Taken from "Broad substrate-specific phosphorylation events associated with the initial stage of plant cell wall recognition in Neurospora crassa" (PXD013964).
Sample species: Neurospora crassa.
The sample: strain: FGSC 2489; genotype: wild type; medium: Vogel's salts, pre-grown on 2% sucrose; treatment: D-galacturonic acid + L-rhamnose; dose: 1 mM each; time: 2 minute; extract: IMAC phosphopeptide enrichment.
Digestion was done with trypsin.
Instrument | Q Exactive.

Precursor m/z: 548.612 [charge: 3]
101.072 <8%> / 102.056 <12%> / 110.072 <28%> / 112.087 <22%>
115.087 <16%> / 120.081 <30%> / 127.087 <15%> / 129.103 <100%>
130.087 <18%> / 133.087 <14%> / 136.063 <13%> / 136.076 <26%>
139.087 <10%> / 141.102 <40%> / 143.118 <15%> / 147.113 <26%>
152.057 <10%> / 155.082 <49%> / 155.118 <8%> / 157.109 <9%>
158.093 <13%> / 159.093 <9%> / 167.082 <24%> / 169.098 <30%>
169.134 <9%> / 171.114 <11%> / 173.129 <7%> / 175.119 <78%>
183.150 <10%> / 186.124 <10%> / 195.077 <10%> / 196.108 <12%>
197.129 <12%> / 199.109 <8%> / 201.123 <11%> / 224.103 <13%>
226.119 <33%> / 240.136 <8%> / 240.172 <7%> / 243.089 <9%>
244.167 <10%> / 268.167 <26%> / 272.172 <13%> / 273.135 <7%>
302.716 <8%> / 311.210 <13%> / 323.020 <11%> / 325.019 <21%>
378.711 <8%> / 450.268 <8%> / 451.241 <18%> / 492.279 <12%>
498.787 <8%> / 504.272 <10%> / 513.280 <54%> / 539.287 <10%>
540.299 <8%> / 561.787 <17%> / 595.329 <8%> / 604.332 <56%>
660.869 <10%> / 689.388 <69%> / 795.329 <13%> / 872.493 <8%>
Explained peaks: 112.09 is immonium R-NH3, 141.10 is a2, 157.11 is y1-H2O, 158.09 is y1-NH3, 169.10 is b2, 175.12 is y1, 226.12 is b3, 268.17 is PGL internal, 378.71 is y7++, 504.27 is y10-H2O++, 513.28 is y10++, 595.33 is y5-NH3, 604.33 is y12-H3PO4++, 660.87 is y13-H3PO4++, 689.39 is y14-H3PO4++
Candidates, best first: {"APGLLS(+79.97)PTASGPPSRR": "90%"}
Mods: phosphorylation on S6
Share of listed intensity explained: 38%
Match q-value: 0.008
Protein match: Intracellular protein transporter (NCU06774, Q1K8Z5)
Species: Neurospora crassa
Observed mass: 1642.814 Da
Order not shown by the fragments: A1-P2, L4-S6, P7-A9, S10-R15